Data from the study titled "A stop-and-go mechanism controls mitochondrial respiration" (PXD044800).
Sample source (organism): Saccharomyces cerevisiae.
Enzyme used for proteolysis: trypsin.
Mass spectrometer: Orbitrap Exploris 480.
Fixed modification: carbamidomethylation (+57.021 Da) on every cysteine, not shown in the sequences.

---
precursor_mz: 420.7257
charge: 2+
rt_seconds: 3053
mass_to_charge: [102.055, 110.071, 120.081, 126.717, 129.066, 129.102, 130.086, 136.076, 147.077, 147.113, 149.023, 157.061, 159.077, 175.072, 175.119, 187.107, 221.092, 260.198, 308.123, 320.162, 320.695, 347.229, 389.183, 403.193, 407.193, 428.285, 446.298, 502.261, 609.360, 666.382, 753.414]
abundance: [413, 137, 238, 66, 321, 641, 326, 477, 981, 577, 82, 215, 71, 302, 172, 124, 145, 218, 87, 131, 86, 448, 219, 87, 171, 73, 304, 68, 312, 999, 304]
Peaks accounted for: y6 (666.382); a2 (147.077); y1-18 (129.102); y1 (147.113); imm Y (136.076); y3 (347.229); y1-17 (130.086); y5 (609.360); y7 (753.414); y4 (446.298); b2 (175.072); y2 (260.198); b2-18 (157.061); internal SGYV (407.193); internal GY (221.092); internal GYV (320.162); internal VS (187.107); internal SGY (308.123); y4-18 (428.285)
Putative peptide: SSGYVSIK (prob. 0.99)
Modifications: none
Theoretical neutral mass: 839.4389 Da
Error: -2.4 ppm
Explained intensity: 78%
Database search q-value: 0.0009
Taxon: Saccharomyces cerevisiae
Observed mass: 839.437 Da